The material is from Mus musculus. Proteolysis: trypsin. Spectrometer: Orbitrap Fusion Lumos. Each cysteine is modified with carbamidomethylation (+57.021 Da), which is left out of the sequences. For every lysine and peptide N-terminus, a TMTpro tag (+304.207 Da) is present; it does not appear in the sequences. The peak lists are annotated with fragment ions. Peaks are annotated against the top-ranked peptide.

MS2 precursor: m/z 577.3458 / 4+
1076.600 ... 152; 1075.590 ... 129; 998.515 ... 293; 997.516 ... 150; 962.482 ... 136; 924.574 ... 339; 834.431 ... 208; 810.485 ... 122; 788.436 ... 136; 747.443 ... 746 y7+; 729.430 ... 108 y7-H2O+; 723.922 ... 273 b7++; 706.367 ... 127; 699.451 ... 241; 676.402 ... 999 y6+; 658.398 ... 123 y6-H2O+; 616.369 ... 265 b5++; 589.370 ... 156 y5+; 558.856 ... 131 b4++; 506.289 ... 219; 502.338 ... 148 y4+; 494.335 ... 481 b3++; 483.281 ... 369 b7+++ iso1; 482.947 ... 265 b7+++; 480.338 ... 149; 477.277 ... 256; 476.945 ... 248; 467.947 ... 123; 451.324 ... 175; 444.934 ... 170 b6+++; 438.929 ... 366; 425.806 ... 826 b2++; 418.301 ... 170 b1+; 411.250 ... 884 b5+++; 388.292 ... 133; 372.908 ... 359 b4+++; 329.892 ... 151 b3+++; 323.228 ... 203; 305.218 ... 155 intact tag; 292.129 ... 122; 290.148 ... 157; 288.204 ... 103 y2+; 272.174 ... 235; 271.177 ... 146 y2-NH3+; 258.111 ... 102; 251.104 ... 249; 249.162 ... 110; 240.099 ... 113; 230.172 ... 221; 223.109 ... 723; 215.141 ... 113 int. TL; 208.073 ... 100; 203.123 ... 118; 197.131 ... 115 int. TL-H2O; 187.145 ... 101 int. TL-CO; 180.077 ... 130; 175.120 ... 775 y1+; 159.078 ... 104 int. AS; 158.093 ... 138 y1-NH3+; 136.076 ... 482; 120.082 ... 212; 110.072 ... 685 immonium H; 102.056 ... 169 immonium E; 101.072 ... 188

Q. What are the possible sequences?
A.
* LKHEDTNLASSTLLR, probability 85%
* LKHEDTNLASSTILR, probability 5%
The I/L forms fit the peaks equally well.

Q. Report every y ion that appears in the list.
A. y1, y2, y4, y5, y6 and y7.

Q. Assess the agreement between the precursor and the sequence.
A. The theoretical value, m/z 577.3385, yields a relative error of +12.6 ppm.